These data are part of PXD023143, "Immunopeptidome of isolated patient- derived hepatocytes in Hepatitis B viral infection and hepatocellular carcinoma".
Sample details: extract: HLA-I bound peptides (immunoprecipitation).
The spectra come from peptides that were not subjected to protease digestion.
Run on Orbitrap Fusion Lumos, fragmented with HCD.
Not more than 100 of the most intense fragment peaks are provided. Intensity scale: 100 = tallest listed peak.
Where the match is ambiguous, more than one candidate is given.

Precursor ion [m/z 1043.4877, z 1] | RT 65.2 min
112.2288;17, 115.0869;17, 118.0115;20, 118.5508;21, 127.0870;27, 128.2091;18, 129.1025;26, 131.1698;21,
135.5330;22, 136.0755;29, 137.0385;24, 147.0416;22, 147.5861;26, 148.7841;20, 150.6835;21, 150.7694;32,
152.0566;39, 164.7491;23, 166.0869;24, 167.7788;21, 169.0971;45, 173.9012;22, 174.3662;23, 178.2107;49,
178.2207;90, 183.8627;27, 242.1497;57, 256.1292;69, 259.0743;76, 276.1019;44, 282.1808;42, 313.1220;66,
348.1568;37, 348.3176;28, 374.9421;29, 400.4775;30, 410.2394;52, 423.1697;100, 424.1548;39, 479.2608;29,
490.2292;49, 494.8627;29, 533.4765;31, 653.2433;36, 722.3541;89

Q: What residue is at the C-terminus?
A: F = phenylalanine.

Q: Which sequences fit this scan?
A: AYSPAIQM(ox)F, 98%

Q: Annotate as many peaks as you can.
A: 136.0755 is imm(Y), 166.0869 is y1+, 313.1220 is y2+, 423.1697 is y3-H2O+, 490.2292 is b5+, 722.3541 is y6+

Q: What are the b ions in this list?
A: b5.

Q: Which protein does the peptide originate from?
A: UDP-glucose:glycoprotein glucosyltransferase 2 (UGGT2, Q9NYU1), residues 114 to 122.